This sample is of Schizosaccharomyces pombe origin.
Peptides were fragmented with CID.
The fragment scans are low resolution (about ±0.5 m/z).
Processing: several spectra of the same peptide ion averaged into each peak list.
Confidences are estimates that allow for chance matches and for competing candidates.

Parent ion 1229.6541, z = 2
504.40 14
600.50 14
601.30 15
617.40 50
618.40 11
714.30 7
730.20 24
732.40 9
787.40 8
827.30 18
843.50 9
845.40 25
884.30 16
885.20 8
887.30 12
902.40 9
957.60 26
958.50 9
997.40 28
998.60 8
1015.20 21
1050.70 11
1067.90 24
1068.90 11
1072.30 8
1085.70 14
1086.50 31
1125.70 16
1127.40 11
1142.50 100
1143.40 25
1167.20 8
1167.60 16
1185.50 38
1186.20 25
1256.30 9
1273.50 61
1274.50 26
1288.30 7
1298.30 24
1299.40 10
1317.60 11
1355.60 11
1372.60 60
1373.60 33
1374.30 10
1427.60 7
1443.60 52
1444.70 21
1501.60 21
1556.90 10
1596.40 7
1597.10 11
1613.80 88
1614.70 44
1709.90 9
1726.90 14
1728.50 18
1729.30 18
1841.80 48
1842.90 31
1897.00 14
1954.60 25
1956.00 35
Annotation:
1142.50,y11
1613.80,y16
1273.50,y12
1372.60,y13
1443.60,y14
617.40,y6
1841.80,b18
1614.70,y16 isotope
1185.50,b12
1086.50,b11
1842.90,b18 isotope
997.40,b10-18
1274.50,y12 isotope
957.60,y9
1143.40,y11 isotope
845.40,b8
730.20,y7
1444.70,y14 isotope
1501.60,b15
827.30,b8-18
884.30,b9-18
1167.60,b12-18
1726.90,y17
1897.00,y19
618.40,y6 isotope
1355.60,b14-18 or y13-17
1709.90,y17-17
902.40,b9
958.50,y9 isotope
843.50,y8
998.60,b10-18 isotope
885.20,b9-18 isotope
714.30,b7-18
Top hit: EVADFGLIGLAVMGQNLILNGADK
Confidence in the match: 99%
Other possibilities: -
Modifications: none; Chemical formula: C109H180N28O34S; Bonds covered: 12 of 23; Species: Schizosaccharomyces pombe